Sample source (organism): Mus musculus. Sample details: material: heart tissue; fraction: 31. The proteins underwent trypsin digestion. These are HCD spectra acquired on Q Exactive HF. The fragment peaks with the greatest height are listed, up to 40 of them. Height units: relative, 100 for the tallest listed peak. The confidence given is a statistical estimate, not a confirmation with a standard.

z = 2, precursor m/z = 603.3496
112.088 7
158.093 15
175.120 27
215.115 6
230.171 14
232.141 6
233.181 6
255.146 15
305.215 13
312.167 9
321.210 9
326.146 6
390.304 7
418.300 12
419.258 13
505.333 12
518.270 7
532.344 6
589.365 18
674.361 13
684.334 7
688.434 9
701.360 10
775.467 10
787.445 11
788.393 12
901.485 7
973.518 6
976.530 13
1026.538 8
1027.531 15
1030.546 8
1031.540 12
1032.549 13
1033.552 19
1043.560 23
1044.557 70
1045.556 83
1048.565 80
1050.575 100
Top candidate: (tmtpro)-NLGVSAQGR (very likely)
Precursor mass error: -0.2 ppm
Explained intensity: 22%
Backbone bonds with an ion: 7 of 8
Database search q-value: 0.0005
Organism: Mus musculus
Measured neutral mass: 1204.685 Da
Fragment ions: 175.120 -> y1 | 232.141 -> y2 | 518.270 -> y5 | 674.361 -> y7 | 787.445 -> y8 | 419.258 -> b1 | 532.344 -> b2 | 589.365 -> b3 | 688.434 -> b4 | 775.467 -> b5 | 158.093 -> y1-NH3 | 215.115 -> y2-NH3 | 112.088 -> immonium R-NH3 | 305.215 -> cleaved tag